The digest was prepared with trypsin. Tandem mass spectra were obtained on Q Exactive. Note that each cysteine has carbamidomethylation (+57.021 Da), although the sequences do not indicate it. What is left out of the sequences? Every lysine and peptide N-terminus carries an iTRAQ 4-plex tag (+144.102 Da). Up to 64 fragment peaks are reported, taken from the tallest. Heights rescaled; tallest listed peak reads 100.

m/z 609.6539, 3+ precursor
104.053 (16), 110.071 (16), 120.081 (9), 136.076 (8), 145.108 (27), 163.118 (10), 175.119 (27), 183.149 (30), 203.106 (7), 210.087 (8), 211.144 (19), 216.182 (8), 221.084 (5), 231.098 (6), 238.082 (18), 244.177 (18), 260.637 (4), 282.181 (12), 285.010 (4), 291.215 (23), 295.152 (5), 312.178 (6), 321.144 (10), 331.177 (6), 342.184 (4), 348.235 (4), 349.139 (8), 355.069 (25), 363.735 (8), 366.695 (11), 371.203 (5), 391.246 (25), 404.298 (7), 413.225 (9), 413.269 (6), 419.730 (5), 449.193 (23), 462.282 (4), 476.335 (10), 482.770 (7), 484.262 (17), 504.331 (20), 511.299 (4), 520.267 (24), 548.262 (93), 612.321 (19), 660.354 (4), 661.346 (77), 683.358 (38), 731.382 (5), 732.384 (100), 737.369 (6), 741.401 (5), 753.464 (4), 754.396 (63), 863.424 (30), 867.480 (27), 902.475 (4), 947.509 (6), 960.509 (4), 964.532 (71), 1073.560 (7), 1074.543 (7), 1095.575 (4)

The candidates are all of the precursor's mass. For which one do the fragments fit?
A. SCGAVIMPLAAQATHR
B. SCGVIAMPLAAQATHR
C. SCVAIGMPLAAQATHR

The answer is SCGVIAMPLAAQATHR, option B.

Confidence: 0.99
Matched peaks: 104.053 [imm M], 110.071 [imm H], 145.108 [whole tag], 175.119 [y1], 183.149 [internal-PL-CO], 211.144 [internal-PL], 282.181 [internal-PLA], 295.152 [y2-NH3], 312.178 [y2], 342.184 [y6^2], 413.225 [y3], 449.193 [b3], 482.770 [y9^2], 484.262 [y4], 520.267 [a4], 548.262 [b4], 612.321 [y5], 661.346 [b5], 683.358 [y6], 732.384 [b6], 737.369 [y7-NH3], 754.396 [y7], 863.424 [b7], 867.480 [y8], 947.509 [y9-NH3], 964.532 [y9], 1073.560 [b9], 1095.575 [y10]